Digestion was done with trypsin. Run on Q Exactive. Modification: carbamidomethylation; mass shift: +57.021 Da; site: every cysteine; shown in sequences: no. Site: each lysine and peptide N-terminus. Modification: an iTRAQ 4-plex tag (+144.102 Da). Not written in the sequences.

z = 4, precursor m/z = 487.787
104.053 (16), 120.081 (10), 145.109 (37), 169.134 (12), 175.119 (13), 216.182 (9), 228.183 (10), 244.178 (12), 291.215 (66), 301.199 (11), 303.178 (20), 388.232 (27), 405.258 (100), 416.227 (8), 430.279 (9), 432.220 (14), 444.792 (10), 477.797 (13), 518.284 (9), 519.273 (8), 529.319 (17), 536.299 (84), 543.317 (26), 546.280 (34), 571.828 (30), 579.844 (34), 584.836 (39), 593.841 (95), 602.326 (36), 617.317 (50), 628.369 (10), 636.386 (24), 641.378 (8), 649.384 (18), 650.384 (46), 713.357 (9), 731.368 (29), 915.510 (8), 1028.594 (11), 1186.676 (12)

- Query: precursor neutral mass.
  Result 1947.119 Da; calc: (m/z − 1.00728) × 4.

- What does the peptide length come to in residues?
  15 residues long.

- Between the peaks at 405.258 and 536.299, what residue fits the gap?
  It works out to 131.041, which fits methionine (M) (residue mass 131.040).

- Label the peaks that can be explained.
  Imm-M (104.053), intact tag (145.109), a1 (216.182), b1 (244.178), y1 (291.215), y2-NH3 (388.232), y2 (405.258), b3 (430.279), b8 2+ (477.797), y3-NH3 (519.273), y3 (536.299), b9 2+ (543.317), b10-H2O 2+ (584.836), b10 2+ (593.841), b11-H2O 2+ (641.378), y4 (649.384), b11 2+ (650.384), b10 (1186.676)

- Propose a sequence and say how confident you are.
  1) VSVTIRPGMTLLMNK, secure, 99%

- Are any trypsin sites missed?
  Zero.

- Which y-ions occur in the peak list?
  y1, y2, y3 and y4.